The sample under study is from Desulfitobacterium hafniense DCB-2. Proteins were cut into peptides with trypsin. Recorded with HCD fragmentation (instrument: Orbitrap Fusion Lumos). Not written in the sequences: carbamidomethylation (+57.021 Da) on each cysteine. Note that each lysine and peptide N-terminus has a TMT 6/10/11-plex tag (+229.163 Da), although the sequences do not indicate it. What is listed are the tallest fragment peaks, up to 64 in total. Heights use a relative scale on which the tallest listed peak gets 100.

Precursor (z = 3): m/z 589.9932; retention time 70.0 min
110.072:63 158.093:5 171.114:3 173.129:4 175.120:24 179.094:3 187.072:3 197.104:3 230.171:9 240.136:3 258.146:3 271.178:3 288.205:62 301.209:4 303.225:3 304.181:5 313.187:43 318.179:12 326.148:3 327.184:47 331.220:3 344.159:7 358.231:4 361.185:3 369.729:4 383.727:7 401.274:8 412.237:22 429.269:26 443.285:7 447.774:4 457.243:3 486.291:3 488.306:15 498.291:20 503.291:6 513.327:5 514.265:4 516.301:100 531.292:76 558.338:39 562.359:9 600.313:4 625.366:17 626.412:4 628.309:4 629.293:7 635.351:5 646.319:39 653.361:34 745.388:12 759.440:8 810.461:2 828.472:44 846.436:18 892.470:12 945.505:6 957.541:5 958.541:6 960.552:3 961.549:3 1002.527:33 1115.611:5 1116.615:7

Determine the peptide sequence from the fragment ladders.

The neutral mass of the precursor (m/z 589.9932, 3+) is 1766.958 Da.

In the y series, reading runs from the C-terminus and begins at water plus a proton (19.018):
y1 175.120: +156.102 = R
y? 361.185: +186.065 = tentatively W, or A + D, or E + G, order unknown
y? 531.292: +170.107 = tentatively A + V, or G + L/I, order unknown
y? 646.319: +115.027 = a gap consistent with D
y? 745.388: +99.069 = V
y? 846.436: +101.048 = T
y? 945.505: +99.069 = V
y? 1002.527: +57.022 = G
y? 1115.611: +113.084 = L/I
Mass difference, last y ion to MH+: 652.35 = an unresolved gap

The b ions, taken from the N-terminus, build up from a proton (1.007):
b1 301.209: +300.202 = A with the terminal +229.16
b2 358.231: +57.022 = G
b3 429.269: +71.038 = A
b4 516.301: +87.032 = S
b5 653.361: +137.060 = H

Reading, N- to C-terminus: AGASHLGVTV[115.027][170.107][186.065]R (unresolved stretches are given as masses). I and L are not distinguished.

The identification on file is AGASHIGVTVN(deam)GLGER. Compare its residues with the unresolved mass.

N(deam) accounts for the 115.027 gap (calc. 115.027).
GL accounts for the 170.107 gap (calc. 170.106).
GE accounts for the 186.065 gap (calc. 186.064).
Calculated mass 1766.948 Da; observed 1766.958 Da.

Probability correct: 0.99
Annotated peaks:
m/z 110.072: Imm-H
m/z 158.093: y1-NH3
m/z 171.114: int IG
m/z 175.120: y1
m/z 187.072: int GE
m/z 230.171: cleaved tag
m/z 240.136: int GVT-H2O
m/z 258.146: int GVT
m/z 301.209: b1
m/z 318.179: b5-H2O^2
m/z 327.184: b5^2
m/z 344.159: y3-NH3
m/z 358.231: b2
m/z 361.185: y3
m/z 383.727: b6^2
m/z 401.274: a3
m/z 412.237: b7^2
m/z 429.269: b3
m/z 457.243: y4-NH3
m/z 488.306: a4
m/z 498.291: b4-H2O
m/z 503.291: b9-H2O^2
m/z 514.265: y5-NH3
m/z 516.301: b4
m/z 531.292: y5
m/z 625.366: a5
m/z 628.309: y6-H2O
m/z 629.293: y6-NH3
m/z 635.351: b5-H2O
m/z 646.319: y6
m/z 653.361: b5
m/z 745.388: y7
m/z 846.436: y8
m/z 945.505: y9
m/z 1002.527: y10
m/z 1115.611: y11
m/z 1116.615: y11 isotope